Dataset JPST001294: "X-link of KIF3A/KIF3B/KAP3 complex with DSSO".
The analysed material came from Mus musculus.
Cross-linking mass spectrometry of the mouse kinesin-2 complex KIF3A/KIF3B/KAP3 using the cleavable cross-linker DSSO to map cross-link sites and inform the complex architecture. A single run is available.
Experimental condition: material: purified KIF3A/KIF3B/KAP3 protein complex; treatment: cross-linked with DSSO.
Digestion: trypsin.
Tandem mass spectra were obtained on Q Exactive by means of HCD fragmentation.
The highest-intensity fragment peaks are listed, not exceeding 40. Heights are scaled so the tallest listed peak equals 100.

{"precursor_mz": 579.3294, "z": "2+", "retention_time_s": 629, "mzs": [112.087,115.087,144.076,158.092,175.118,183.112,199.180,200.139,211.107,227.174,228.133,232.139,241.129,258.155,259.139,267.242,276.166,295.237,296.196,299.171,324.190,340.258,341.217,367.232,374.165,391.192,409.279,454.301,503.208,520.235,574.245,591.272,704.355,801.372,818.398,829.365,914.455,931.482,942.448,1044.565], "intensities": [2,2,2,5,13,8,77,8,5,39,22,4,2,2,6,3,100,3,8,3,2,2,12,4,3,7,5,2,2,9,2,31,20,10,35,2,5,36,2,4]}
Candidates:
1. LLLNLAEDTR, secure, 99%
Calculated mass: 1156.6452 Da; Error: -0.8 ppm; Intensity explained: 90%; Protein match: Kinesin-associated protein 3 (Kifap3, P70188); Location: 285-294; Taxon: Mus musculus; Order not fixed by the main ion series: none
Peak identities: 112.09 imm(R-NH3), 158.09 y1-NH3, 175.12 y1, 199.18 a2, 200.14 internal-LN-CO, 227.17 b2, 228.13 internal-LN, 258.16 y2-H2O, 259.14 y2-NH3, 276.17 y2, 299.17 internal-NLA, 340.26 b3, 341.22 internal-LLN, 374.17 y3-NH3, 391.19 y3, 454.30 b4, 503.21 y4-NH3, 520.24 y4, 574.25 y5-NH3, 591.27 y5, 704.36 y6, 801.37 y7-NH3, 818.40 y7, 914.46 y8-NH3, 931.48 y8, 1044.57 y9